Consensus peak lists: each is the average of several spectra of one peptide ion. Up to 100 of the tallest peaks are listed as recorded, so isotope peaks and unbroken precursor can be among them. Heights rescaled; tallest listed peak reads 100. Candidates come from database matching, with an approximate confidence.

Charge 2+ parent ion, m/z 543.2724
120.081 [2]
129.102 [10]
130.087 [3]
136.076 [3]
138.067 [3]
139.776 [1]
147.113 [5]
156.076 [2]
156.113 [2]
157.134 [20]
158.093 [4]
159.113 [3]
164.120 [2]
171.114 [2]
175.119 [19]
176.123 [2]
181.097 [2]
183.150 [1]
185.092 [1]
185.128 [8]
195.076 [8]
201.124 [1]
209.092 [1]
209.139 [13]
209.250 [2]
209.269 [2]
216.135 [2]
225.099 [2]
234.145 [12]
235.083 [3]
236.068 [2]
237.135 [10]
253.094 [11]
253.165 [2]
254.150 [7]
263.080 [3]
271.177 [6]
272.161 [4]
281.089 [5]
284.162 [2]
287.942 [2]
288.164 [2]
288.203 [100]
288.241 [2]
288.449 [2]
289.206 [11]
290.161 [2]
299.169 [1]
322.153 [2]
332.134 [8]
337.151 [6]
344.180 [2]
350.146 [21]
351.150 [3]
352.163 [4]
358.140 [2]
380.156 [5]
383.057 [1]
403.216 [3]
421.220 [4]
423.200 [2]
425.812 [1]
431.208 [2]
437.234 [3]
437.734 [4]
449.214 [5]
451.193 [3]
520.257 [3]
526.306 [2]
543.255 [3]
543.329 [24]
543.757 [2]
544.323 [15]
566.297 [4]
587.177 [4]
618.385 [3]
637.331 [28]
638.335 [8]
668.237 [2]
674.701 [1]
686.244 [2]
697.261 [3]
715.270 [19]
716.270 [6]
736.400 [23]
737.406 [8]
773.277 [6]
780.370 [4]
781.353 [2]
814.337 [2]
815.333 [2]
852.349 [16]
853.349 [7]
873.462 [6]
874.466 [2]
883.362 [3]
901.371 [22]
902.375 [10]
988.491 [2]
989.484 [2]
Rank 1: PDHVAYDIR, near certain, 99%
Modified residues: none | Formula: C48H72N14O15 | From protein: Uncharacterized oxidoreductase YhhX (yhhX, P46853) | Location: 190-198 | Protein's organism: Escherichia coli | Order not shown by the fragments: Y6-D7
Explained peaks: y2 288.20 | y5 637.33 | y6 736.40 | b3 350.15 | y1 175.12 | HV-CO internal 209.14 | y2 13C 289.21 | DH internal 253.09 | HV internal 237.14 | b2-H2O 195.08 | y6 13C 737.41 | y5 13C 638.34 | b3-H2O 332.13 | y2-NH3 271.18 | y7 873.46 | b4 449.21 | y1-NH3 158.09 | DHV internal 352.16 | y4 566.30 | a4 421.22 | y7++ 13C 437.73 | y7++ 437.23 | b3 13C 351.15 | immonium Y 136.08 | b5 520.26 | y7 13C 874.47 | y8 988.49 | VA internal 171.11 | DHVA internal 423.20 | b4-H2O 431.21 | DH-CO internal 225.10 | a3 322.15 | y8 13C 989.48 | y1 13C 176.12 | a2 185.09

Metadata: Sample: Escherichia coli. Fragmentation = HCD.